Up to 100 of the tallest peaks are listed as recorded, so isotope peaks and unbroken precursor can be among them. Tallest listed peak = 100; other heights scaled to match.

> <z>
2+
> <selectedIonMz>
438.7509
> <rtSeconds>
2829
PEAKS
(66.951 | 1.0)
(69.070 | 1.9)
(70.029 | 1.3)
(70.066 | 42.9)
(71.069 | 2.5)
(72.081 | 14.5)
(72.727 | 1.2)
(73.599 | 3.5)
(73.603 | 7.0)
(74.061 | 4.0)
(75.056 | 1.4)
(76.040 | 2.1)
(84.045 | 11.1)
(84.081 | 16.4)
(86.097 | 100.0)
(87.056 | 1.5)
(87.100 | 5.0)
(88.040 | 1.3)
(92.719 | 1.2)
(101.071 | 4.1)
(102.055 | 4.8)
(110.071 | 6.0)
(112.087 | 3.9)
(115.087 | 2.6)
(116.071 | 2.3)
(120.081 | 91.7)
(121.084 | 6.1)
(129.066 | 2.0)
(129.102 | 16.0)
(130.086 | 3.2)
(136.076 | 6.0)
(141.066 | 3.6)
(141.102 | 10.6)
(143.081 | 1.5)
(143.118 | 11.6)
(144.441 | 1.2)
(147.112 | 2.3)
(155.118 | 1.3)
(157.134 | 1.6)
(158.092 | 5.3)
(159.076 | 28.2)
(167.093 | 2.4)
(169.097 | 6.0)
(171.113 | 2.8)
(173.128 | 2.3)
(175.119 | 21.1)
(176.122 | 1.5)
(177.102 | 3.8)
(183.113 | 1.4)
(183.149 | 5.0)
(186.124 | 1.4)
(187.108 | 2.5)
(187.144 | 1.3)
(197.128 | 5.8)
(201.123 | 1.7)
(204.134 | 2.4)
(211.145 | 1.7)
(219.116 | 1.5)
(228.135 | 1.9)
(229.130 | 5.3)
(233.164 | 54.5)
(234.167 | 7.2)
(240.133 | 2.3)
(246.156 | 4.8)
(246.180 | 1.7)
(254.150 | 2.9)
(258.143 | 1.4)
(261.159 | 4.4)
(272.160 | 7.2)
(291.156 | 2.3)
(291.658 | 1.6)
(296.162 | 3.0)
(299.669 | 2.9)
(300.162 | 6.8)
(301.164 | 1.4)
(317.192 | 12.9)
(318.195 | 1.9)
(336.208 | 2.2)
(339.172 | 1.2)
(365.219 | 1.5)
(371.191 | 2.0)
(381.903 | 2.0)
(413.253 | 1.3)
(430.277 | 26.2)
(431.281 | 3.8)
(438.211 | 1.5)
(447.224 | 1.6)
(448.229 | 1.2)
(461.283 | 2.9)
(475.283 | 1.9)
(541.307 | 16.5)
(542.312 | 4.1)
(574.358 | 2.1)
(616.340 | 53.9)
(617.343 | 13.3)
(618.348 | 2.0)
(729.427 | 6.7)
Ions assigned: 175.119 y1+ +R, 246.156 y2+ +A, 317.192 y3+ +A, 430.277 y4+ +I, 616.340 y5+ +E(cam), 729.427 y6+ +I, 365.219 y6++, 261.159 b2+ +FI, 447.224 b3+ +E(cam), 158.092 y1-NH3+, 229.130 y2-NH3+, 413.253 y4-NH3+, 299.669 y5-H2O++, 233.164 a2+, 115.087 int AA-CO, 143.081 int AA, 371.191 int E(cam)IA, 86.097 immonium L/I, 112.087 immonium R-NH3, 120.081 immonium F, 87.100 immonium L/I isotope, 121.084 immonium F isotope, 176.122 y1+ isotope, 234.167 a2+ isotope, 318.195 y3+ isotope, 431.281 y4+ isotope, 617.343 y5+ isotope, 618.348 y5+ 2nd isotope
Proposed sequence: FIE(cam)IAAR (highly likely)
Error: +0.8 ppm | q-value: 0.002 | Neutral mass: 875.487 Da | Residues the ladder does not order: none

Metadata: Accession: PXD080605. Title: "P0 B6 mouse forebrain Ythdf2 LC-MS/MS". The sample was taken from Mus musculus. Forebrain lysate co-immunoprecipitated with Ythdf2 antibody or IgG on Protein A/G Dynabeads; SDS-PAGE, in-gel reduction, alkylation and trypsin/Lys-C digestion; C18 cleanup; nanoLC (PepMap C18, 50 cm) on a Q Exactive Plus. The digest was prepared with trypsin. The spectra come from Q Exactive Plus, and fragmentation was by HCD.